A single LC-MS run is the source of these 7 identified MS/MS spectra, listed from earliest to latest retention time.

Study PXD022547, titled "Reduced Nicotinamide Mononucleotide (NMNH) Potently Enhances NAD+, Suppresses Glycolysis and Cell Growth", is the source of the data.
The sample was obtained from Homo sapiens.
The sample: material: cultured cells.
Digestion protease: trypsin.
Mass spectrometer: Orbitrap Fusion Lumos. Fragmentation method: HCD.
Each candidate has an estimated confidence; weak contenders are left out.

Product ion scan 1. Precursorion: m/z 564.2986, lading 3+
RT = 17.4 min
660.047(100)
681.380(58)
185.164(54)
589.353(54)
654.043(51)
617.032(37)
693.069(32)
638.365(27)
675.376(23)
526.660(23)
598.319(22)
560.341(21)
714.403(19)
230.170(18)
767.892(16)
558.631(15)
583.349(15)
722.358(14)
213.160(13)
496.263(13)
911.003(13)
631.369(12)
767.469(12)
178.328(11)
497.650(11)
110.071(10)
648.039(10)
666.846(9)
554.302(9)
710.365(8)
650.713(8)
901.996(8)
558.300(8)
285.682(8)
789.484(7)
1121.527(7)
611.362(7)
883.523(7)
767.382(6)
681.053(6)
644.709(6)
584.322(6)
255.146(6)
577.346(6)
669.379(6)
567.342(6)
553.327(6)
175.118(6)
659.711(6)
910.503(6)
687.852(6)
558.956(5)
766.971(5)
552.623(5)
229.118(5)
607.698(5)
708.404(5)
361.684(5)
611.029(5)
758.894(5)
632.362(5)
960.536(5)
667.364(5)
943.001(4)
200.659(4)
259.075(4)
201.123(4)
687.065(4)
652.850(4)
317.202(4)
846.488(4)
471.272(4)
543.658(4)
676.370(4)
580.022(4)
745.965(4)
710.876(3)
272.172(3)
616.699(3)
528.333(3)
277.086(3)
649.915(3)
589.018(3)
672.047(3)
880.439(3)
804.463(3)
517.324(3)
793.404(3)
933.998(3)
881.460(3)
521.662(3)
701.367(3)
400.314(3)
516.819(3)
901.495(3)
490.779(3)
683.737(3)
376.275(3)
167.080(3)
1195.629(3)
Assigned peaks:
175.118,y1
272.172,y2
496.263,y4
722.358,y6
361.684,y6^2+
793.404,y7
880.439,y8
1121.527,y11
687.852,y13^2+
317.202,b1
285.682,b3^2+
1195.629,b10
598.319,b10^2+
666.846,b11^2+
710.365,b12^2+
758.894,b13^2+
255.146,y2-NH3
553.327,b3-NH3
881.460,b7-NH3
701.367,b12-H2O^2+
558.300,p-H2O^3+
558.631,p-NH3^3+
110.071,imm. H
230.170,cleaved tag
Rank 1: [TMT6plex]-SPRPGSSAPEHSPR - confident, 99%
Theoretical neutral mass: 1689.8750 Da | Matched intensity: 18% | Order not shown by the fragments: P2-R3, P4-S6, P9-E10

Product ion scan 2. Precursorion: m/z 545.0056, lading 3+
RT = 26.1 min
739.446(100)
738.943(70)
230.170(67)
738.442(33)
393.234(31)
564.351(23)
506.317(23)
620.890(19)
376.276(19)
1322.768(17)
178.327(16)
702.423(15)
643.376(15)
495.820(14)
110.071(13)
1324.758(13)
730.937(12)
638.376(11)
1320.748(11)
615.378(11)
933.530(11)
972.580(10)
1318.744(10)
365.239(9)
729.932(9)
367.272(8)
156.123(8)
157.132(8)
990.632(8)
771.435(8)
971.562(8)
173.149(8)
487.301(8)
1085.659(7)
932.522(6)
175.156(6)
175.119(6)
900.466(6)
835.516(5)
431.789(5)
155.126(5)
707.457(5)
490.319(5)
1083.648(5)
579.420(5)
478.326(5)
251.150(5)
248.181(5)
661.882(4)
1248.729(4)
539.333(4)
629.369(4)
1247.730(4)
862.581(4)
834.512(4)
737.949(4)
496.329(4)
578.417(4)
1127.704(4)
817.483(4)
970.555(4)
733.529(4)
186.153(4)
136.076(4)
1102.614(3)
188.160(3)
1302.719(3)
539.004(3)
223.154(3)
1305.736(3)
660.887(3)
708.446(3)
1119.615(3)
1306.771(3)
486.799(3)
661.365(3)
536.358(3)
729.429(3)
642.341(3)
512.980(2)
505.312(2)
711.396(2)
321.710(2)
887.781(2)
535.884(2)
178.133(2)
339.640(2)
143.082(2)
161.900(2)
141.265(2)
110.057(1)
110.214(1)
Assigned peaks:
376.276,y1
733.529,y2
367.272,y2^2+
862.581,y3
431.789,y3^2+
990.632,y4
495.820,y4^2+
1127.704,y5
564.351,y5^2+
620.890,y6^2+
393.234,b1
506.317,b2
643.376,b3
771.435,b4
900.466,b5
629.369,b6^2+
487.301,y4-NH3^2+
365.239,a1
478.326,a2
615.378,a3
539.004,p-H2O^3+
539.333,p-NH3^3+
110.071,imm. H
136.076,imm. Y
230.170,cleaved tag
Rank 1: [TMT6plex]-YLHQEK[TMT6plex]K[TMT6plex] - confident, 99%
Theoretical neutral mass: 1631.9968 Da | Matched intensity: 37% | Order not shown by the fragments: none

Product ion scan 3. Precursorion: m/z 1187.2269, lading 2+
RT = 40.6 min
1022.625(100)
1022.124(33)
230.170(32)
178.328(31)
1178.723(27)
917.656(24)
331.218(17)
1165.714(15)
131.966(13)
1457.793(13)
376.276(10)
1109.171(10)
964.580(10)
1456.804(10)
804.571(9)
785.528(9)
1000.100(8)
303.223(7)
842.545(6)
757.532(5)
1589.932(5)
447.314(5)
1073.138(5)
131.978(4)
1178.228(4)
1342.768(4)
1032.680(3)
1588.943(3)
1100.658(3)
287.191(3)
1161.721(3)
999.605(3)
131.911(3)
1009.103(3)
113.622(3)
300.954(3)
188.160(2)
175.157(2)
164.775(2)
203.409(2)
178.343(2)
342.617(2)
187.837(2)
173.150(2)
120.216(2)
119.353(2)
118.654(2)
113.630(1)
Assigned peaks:
376.276,y1
447.314,y2
804.571,y3
917.656,y4
1032.680,y5
1161.721,y6
1588.943,y11
1022.124,y13^2+
331.218,b1
785.528,b3
842.545,b4
1456.804,b10
999.605,b13^2+
303.223,a1
757.532,a3
1178.228,p-H2O^2+
1178.723,p-NH3^2+
230.170,cleaved tag
Rank 1: [TMT6plex]-TPK[TMT6plex]GPSSVEDIK[TMT6plex]AK[TMT6plex] - confident, 99%
Theoretical neutral mass: 2372.4450 Da | Matched intensity: 45% | Order not shown by the fragments: P2-K3, P5-V8

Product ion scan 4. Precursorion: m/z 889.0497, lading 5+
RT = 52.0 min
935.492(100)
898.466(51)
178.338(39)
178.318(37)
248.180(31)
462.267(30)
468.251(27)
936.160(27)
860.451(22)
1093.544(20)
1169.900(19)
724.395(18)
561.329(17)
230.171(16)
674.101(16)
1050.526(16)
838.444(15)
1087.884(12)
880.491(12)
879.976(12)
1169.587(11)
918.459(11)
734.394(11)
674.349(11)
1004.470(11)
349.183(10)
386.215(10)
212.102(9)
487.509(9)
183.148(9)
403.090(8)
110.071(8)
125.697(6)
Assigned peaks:
349.183,y3
462.267,y4
561.329,y5
724.395,y6
838.444,y7
935.492,y8
468.251,y8^2+
1050.526,y9
860.451,b17^3+
898.466,b18^3+
936.160,b19^3+
1093.544,b24^3+
1169.587,b26^3+
918.459,y8-NH3
212.102,internal-NP
674.349,internal-PNYVLS
110.071,imm. H
230.171,cleaved tag
Rank 1: [TMT6plex]-HGGYK[TMT6plex]PSDEHK[TMT6plex]TDLNPDNLQGGDDLDPNYVLSSR - probable, 90%
Theoretical neutral mass: 4440.2191 Da | Matched intensity: 64% | Order not shown by the fragments: H1-D17, Q20-D24, S32-R34

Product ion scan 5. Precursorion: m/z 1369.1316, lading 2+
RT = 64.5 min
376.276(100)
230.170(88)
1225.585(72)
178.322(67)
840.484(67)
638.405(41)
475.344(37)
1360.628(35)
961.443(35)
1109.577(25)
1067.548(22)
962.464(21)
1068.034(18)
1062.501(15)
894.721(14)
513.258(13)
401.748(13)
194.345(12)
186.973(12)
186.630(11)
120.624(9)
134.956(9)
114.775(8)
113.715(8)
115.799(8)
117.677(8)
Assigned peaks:
376.276,y1
475.344,y2
638.405,y3
840.484,y5
1109.577,y8
1067.548,y15^2+
961.443,b6
1062.501,b7
1225.585,b8
1360.628,p-NH3^2+
230.170,cleaved tag
Rank 1: [Acetyl]-MDGEEK[TMT6plex]TYGGC[Carbamidomethyl]EGPDAMYVK[TMT6plex] - probable, 90%
Theoretical neutral mass: 2736.2487 Da | Matched intensity: 70% | Order not shown by the fragments: M1-E5, G9-E12, G13-D15, A16-M17

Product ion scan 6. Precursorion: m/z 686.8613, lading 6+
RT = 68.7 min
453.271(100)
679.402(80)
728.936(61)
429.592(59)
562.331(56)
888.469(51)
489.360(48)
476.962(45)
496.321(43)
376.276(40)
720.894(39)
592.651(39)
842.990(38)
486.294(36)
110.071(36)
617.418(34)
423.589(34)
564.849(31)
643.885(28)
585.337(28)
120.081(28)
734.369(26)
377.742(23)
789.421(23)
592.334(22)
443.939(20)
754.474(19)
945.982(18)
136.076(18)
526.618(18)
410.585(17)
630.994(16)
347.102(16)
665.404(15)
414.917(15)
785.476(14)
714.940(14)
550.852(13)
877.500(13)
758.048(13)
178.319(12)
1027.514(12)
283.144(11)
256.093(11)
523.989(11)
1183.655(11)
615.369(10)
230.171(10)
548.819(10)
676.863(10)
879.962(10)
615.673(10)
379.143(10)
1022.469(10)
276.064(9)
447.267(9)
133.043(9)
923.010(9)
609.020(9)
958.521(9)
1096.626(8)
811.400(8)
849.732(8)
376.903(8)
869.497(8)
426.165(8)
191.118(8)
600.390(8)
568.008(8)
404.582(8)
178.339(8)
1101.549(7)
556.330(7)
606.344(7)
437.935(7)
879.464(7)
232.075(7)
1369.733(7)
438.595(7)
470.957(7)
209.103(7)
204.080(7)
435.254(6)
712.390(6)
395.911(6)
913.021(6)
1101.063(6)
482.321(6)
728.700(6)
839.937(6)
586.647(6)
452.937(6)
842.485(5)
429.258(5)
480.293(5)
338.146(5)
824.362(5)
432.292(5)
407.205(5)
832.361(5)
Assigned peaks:
376.276,y1
489.360,y2
617.418,y3
754.474,y4
377.742,y4^2+
869.497,y5
435.254,y5^2+
1096.626,y8
548.819,y8^2+
1183.655,y9
592.334,y9^2+
1369.733,y10
720.894,y11^2+
789.421,y12^2+
526.618,y12^3+
839.937,y13^2+
888.469,y14^2+
592.651,y14^3+
945.982,y15^2+
630.994,y15^3+
1027.514,y16^2+
1101.063,y17^2+
734.369,y17^3+
758.048,y18^3+
811.400,y19^3+
849.732,y20^3+
432.292,b3^2+
496.321,b4^2+
564.849,b5^2+
376.903,b5^3+
615.369,b6^2+
410.585,b6^3+
643.885,b7^2+
429.592,b7^3+
679.402,b8^2+
453.271,b8^3+
728.936,b9^2+
486.294,b9^3+
785.476,b10^2+
523.989,b10^3+
842.990,b11^2+
562.331,b11^3+
923.010,b12^2+
615.673,b12^3+
958.521,b13^2+
600.390,y3-NH3
676.863,y10-NH3^2+
879.464,y14-H2O^2+
879.962,y14-NH3^2+
556.330,b5-NH3^2+
204.080,internal-C[Carbamidomethyl]A-CO
209.103,internal-HA
232.075,internal-C[Carbamidomethyl]A
276.064,internal-DC[Carbamidomethyl]
347.102,internal-DC[Carbamidomethyl]A
379.143,internal-C[Carbamidomethyl]AF
407.205,internal-PTHA
426.165,internal-FYD
110.071,imm. H
120.081,imm. F
133.043,imm. C(cam)
136.076,imm. Y
230.171,cleaved tag
Rank 1: [TMT6plex]-LK[TMT6plex]YQHTGAVLDC[Carbamidomethyl]AFYDPTHAWSGGLDHQLK[TMT6plex] - confident, 99%
Theoretical neutral mass: 4115.1296 Da | Matched intensity: 77% | Order not shown by the fragments: L1-Y3, G23-L25

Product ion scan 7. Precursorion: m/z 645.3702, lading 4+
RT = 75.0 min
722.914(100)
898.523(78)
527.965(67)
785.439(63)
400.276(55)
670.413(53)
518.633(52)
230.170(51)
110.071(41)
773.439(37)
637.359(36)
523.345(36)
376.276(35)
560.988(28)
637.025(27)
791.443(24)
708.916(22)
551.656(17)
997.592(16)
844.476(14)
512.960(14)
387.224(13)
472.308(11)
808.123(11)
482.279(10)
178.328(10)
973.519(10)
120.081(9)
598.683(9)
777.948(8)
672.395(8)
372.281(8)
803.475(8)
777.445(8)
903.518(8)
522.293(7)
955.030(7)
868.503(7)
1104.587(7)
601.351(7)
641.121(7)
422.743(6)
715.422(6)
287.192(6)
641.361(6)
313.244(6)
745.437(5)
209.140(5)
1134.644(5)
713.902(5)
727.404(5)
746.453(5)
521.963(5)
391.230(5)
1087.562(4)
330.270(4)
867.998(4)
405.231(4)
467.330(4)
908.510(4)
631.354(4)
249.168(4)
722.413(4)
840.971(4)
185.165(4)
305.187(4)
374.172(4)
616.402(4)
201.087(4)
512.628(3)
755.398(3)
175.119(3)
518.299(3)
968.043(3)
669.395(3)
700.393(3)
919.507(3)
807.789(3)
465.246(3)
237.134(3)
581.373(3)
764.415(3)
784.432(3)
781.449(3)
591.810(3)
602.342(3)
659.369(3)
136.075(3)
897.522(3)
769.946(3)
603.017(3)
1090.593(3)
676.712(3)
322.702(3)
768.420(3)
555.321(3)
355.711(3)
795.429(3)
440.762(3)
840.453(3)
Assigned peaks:
376.276,y1
523.345,y2
670.413,y3
785.439,y4
898.523,y5
997.592,y6
1134.644,y7
746.453,y8^2+
803.475,y9^2+
867.998,y10^2+
903.518,y11^2+
968.043,y12^2+
287.192,b1
400.276,b2
773.439,b5
844.476,b6
973.519,b7
1087.562,b8
722.914,b9^2+
791.443,b10^2+
527.965,b10^3+
840.971,b11^2+
560.988,b11^3+
897.522,b12^2+
598.683,b12^3+
955.030,b13^2+
637.025,b13^3+
768.420,y4-NH3
440.762,y5-H2O^2+
713.902,b9-H2O^2+
372.281,a2
641.121,p-NH3^4+
201.087,internal-EA
209.140,internal-HV-CO
237.134,internal-HV
374.172,internal-PFE
465.246,internal-HVID
472.308,internal-NK[TMT6plex]
601.351,internal-ENK[TMT6plex]
110.071,imm. H
120.081,imm. F
230.170,cleaved tag
637.359,b13^3+ M+1
868.503,y10^2+ M+1
Rank 1: [TMT6plex]-GLPFEAENK[TMT6plex]HVIDFFK[TMT6plex] - confident, 99%
Theoretical neutral mass: 2577.4564 Da | Matched intensity: 73% | Order not shown by the fragments: P3-F4